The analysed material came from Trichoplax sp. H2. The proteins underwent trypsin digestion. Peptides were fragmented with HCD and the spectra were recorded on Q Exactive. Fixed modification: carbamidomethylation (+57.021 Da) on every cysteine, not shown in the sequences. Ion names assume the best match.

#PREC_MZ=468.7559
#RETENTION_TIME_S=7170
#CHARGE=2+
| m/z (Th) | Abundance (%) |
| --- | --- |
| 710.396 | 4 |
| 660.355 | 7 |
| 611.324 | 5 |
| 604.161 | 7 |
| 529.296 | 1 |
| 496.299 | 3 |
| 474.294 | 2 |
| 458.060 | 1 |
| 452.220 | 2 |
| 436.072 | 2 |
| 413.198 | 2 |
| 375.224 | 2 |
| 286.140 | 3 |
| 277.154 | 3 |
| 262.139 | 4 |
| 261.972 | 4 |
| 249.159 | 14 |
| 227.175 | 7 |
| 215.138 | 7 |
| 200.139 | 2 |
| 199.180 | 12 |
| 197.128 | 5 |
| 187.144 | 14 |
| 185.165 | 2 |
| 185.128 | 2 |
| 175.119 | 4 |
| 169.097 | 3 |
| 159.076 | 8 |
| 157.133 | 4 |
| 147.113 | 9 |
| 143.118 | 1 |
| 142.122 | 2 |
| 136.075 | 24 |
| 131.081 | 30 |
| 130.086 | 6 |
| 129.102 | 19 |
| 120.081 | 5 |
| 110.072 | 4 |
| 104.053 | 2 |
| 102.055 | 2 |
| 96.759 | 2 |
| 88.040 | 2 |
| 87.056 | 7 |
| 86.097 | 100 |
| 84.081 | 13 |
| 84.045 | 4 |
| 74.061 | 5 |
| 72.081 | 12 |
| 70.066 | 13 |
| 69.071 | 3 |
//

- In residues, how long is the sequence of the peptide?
  Its length is 8 residues.

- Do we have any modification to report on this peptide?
  No, nothing to report.

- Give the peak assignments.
  147.113 is y1, 262.139 is y2, 375.224 is y3, 474.294 is y4, 660.355 is y6, 277.154 is b2, 129.102 is y1-H2O, 130.086 is y1-NH3, 249.159 is a2, 286.140 is int(ADV), 72.081 is immonium V, 84.081 is immonium K-NH3, 86.097 is immonium L/I, 88.040 is immonium D, 136.075 is immonium Y

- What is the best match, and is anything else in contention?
  LYADVIDK
How sure: 0.99
Runners-up: none

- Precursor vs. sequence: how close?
  Since the calculated m/z is 468.7555, the error works out to +0.9 ppm.